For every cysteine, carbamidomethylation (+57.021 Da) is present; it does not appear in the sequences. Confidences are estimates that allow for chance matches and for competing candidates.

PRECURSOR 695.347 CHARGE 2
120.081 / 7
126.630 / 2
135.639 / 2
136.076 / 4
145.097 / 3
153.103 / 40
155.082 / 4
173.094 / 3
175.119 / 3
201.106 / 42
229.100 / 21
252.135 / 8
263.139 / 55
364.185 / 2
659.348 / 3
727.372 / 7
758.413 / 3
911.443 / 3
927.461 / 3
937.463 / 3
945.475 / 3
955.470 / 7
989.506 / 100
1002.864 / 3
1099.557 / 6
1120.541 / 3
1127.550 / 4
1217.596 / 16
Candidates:
  ATPMPSRPSTTPF, 90%
PTMs: none
Share of listed intensity explained: 76%
From protein: Microtubule-associated protein 4 (MAP4, P27816)
Protein's organism: Homo sapiens
Observed mass: 1388.679 Da
Specificity: one end was not made by the enzyme
Fragment annotation: [(120.081, "imm. F"), (145.097, "a2"), (155.082, "b2-H2O"), (173.094, "b2"), (201.106, "int(PM-CO)"), (229.100, "int(PM)"), (252.135, "b3-H2O"), (263.139, "y2"), (364.185, "y3"), (989.506, "y9"), (1099.557, "a11"), (1120.541, "y10"), (1127.550, "b11"), (1217.596, "y11")]

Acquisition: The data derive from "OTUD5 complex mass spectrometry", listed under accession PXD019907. The sample comes from Homo sapiens. The sample: strain: Hep3B; material: nuclear extract; genotype: stable Flag-OTUD5 overexpression; treatment: bait: Flag-OTUD5; medium: DMEM with 10% FBS; extract: anti-Flag M2 immunoprecipitation. Cleaved with trypsin. The fragmentation method was HCD, and the measurements were made on Q Exactive HF.